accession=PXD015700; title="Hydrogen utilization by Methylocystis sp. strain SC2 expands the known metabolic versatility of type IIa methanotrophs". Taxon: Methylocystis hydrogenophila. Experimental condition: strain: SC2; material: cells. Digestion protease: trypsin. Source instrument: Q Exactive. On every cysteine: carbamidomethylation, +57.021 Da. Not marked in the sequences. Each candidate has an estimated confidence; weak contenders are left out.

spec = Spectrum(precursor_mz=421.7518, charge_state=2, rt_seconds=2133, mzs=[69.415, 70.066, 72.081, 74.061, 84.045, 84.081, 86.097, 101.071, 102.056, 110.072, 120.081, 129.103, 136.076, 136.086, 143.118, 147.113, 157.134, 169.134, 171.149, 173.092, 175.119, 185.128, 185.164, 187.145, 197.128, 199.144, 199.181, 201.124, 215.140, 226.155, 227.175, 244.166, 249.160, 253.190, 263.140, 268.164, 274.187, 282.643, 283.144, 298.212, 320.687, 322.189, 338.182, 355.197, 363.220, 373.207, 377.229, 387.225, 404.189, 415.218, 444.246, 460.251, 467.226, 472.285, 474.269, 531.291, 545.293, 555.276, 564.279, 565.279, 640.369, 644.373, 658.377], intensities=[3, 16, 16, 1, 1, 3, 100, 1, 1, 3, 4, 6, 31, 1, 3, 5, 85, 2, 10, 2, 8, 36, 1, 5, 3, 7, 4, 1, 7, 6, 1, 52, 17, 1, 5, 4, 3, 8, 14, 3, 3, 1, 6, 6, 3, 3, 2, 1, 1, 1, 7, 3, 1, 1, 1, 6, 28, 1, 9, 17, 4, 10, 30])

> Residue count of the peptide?
Residue count: 8.

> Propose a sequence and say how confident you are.
ALLTAEPK (99%)

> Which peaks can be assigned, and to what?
{"immonium L/I": 86.097, "a2": 157.134, "y2": 244.166, "b2": 185.128, "y6": 658.377, "y5": 545.293, "immonium P": 70.066, "y4": 444.246, "internal-LT": 215.140, "y3-H2O": 355.197, "y2-H2O": 226.155, "y1-H2O": 129.103, "y1": 147.113, "internal-LT-CO": 187.145, "y6-H2O": 640.369, "internal-LL-CO": 199.181, "immonium K-NH3": 84.081, "y3": 373.207, "b3": 298.212, "y6-H2O(2+)": 320.687, "internal-LT-H2O": 197.128, "internal-TA": 173.092, "y7-H2O(2+)": 377.229, "immonium E": 102.056, "immonium T": 74.061, "internal-LTAE": 415.218, "internal-LL": 227.175, "immonium E-H2O": 84.045}

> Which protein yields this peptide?
ABC transporter ATP-binding protein (LMG27198_19180, A0A9W6GU44, Methylocystis echinoides), residues 256 to 263; number of other genes with the same peptide: 2.

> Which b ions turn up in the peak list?
b2 and b3.

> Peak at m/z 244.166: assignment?
That's y2 at m/z 244.166, in other words the last 2 residues (PK), charge 1+.